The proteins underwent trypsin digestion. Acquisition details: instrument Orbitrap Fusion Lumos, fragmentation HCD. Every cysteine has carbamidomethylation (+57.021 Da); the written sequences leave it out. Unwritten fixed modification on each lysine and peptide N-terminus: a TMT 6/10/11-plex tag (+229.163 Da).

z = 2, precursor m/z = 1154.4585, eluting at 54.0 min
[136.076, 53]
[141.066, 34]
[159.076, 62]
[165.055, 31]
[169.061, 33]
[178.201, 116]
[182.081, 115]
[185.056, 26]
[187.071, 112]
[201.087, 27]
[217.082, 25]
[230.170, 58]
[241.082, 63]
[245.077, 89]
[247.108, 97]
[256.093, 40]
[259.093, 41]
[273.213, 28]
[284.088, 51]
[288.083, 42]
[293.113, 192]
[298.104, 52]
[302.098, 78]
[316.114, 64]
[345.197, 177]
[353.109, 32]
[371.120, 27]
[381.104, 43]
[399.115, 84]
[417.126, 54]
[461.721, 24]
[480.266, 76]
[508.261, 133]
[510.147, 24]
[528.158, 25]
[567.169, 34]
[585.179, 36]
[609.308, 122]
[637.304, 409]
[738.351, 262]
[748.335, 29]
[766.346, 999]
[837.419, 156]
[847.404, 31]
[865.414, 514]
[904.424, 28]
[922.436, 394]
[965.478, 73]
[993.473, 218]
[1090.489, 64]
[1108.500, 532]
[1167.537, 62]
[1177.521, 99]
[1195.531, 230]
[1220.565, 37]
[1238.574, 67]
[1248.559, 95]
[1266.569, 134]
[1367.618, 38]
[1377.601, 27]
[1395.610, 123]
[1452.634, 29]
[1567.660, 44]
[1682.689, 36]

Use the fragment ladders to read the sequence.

The precursor, m/z 1154.4585 with charge state 2+, has neutral mass 2306.902 Da.

The b-ion series, read from the N-terminus, with a start of 1.007 (one proton):
b1 345.197: +344.190 = D with the terminal +229.16
b2 508.261: +163.064 = Y
b3 637.304: +129.043 = E
b4 766.346: +129.042 = E
b5 865.414: +99.068 = V
b6 922.436: +57.022 = G
b7 993.473: +71.037 = A
b8 1108.500: +115.027 = D
b9 1195.531: +87.031 = S
b10 1266.569: +71.038 = A
b11 1395.610: +129.041 = E
b12 1452.634: +57.024 = G
b13 1567.660: +115.026 = D
b14 1682.689: +115.029 = D
MH+ minus water minus the last b ion: 607.21 = a gap (residues unknown)

Partial sequence: DYEEVGADSAEGDD{607.21}.

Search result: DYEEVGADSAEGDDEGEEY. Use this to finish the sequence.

607.21 Da is EGEEY, whose residues add up to 607.213.
The peptide's calculated mass is 2306.903 Da.

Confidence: high, 99%
Explained peaks: 182.08 -> y1; 345.20 -> b1; 508.26 -> b2; 637.30 -> b3; 766.35 -> b4; 865.41 -> b5; 922.44 -> b6; 993.47 -> b7; 1108.50 -> b8; 1195.53 -> b9; 1266.57 -> b10; 1395.61 -> b11; 1452.63 -> b12; 1567.66 -> b13; 1682.69 -> b14; 293.11 -> y2-H2O; 748.34 -> b4-H2O; 847.40 -> b5-H2O; 904.42 -> b6-H2O; 1090.49 -> b8-H2O; 1177.52 -> b9-H2O; 1248.56 -> b10-H2O; 1377.60 -> b11-H2O; 480.27 -> a2; 609.31 -> a3; 738.35 -> a4; 837.42 -> a5; 965.48 -> a7; 1167.54 -> a9; 1238.57 -> a10; 1367.62 -> a11; 141.07 -> int SA-H2O; 159.08 -> int SA; 187.07 -> int AD; 201.09 -> int AE; 217.08 -> int DE-CO; 241.08 -> int EE-H2O; 245.08 -> int DE; 259.09 -> int EE; 284.09 -> int EGD-H2O; 288.08 -> int GDD; 298.10 -> int EGE-H2O; 302.10 -> int EGD; 316.11 -> int EGE; 417.13 -> int EGDD; 136.08 -> imm. Y; 230.17 -> whole tag